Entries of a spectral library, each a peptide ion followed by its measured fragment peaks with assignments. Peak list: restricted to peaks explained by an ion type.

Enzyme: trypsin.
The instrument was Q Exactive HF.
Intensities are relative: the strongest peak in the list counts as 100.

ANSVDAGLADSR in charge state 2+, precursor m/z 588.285
    157.109=12 (y1-H2O)
    158.093=34 (a2)
    169.060=30 (b2-NH3)
    175.119=85 (y1)
    186.088=42 (b2)
    255.109=47 (b3-H2O)
    262.151=100 (y2)
    273.119=15 (b3)
    618.320=36 (y6)
    689.361=52 (y7)
    804.386=65 (y8)
    903.454=15 (y9)
    990.477=21 (y10)
Reliability: 0.99